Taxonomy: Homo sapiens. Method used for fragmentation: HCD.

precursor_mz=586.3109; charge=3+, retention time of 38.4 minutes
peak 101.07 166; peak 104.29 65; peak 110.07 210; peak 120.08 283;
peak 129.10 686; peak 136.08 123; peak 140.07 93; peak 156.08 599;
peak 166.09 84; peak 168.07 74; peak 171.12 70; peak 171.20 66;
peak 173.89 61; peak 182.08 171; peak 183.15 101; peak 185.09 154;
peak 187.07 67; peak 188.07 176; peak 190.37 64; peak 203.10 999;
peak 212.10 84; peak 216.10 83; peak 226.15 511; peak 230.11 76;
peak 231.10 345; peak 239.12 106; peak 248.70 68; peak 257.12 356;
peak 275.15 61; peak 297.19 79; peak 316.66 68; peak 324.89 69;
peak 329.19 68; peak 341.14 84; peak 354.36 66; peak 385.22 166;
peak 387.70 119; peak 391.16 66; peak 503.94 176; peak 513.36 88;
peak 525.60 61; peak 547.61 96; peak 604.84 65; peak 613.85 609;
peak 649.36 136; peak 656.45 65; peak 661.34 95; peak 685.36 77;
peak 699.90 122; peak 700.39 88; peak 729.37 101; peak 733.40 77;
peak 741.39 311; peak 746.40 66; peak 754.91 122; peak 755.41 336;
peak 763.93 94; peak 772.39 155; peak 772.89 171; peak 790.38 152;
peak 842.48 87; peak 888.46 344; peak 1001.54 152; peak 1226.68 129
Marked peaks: y1 +H 156.08, y2 +T 257.12, y3 +K 385.22, y7 741.39, y8 +F 888.46, y9 +I 1001.54, y11 +PK 1226.68, y11^2 613.85, y12^2 +A 649.36, y13^2 +T 699.90, y14^2 +Q 763.93, b2 +TE 231.10, y2-H2O 239.12, y11-H2O^2 604.84, y14-H2O^2 754.91, y14-NH3^2 755.41, b3-H2O 341.14, a2 203.10, GE internal 187.07, QT-H2O internal 212.10, PK internal 226.15, QT internal 230.11, FGGE internal 391.16, imm. Q 101.07, imm. H 110.07, imm. F 120.08
Peptide: TEQTAPKIFGGEIKTH - 99%
PTMs: none | Molecular formula: C78H125N21O25 | Error: -2.7 ppm | Bond coverage: 10 of 15 | From protein: Protein disulfide-isomerase (P4HB, P07237) | Residues: 241-256 | Residues whose order the peaks leave open: T1-E2, P6-K7, G10-I13